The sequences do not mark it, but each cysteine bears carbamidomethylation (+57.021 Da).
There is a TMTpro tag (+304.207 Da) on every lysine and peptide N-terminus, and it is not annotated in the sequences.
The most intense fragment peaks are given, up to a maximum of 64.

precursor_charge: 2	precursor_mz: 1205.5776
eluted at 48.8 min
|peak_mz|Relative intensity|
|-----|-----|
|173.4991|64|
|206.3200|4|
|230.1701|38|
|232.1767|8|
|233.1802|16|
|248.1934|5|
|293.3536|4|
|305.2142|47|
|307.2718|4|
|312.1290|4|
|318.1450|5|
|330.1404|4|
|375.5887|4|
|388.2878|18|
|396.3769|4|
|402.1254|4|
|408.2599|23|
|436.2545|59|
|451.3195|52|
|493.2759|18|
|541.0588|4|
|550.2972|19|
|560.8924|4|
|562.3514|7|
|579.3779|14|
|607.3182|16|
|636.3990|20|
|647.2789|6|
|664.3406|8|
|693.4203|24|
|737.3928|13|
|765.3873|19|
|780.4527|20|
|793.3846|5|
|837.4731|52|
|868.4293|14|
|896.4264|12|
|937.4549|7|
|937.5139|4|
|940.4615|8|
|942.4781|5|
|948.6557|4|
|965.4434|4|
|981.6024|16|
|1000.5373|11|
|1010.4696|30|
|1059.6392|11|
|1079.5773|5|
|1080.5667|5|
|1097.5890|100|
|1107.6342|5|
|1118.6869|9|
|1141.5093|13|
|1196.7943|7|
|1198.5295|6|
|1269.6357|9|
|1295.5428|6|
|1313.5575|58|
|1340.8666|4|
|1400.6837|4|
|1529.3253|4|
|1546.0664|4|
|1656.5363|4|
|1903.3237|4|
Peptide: MGGGGTMNMGDPYGSGGQK [99%]
PTMs: only the fixed ones; Error: +1.4 ppm; Share of listed intensity explained: 70%; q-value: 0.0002; Protein match: Splicing factor proline and glutamine rich (Sfpq, A0ABZ3NND6); Location: 625-643; Taxon: Rattus norvegicus; Observed mass: 2409.141 Da; Residues whose order the peaks leave open: none
Interpreted peaks: whole tag 305.2142 | int. PYG 318.1450 | int. SGGQ 330.1404 | a1 408.2599 | b1 436.2545 | y1 451.3195 | b2 493.2759 | b3 550.2972 | y2-NH3 562.3514 | y2 579.3779 | b4 607.3182 | y3 636.3990 | b5 664.3406 | y4 693.4203 | a6 737.3928 | b6 765.3873 | y5 780.4527 | y6 837.4731 | a7 868.4293 | b7 896.4264 | y7 1000.5373 | b8 1010.4696 | y8-H2O 1079.5773 | y8-NH3 1080.5667 | y8 1097.5890 | b9 1141.5093 | b10 1198.5295 | y10 1269.6357 | b11-H2O 1295.5428 | b11 1313.5575 | y11 1400.6837

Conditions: Sampled organism(s): Rattus norvegicus. Proteins were subjected to digestion with trypsin. The instrument was Orbitrap Fusion, and the fragmentation method was HCD.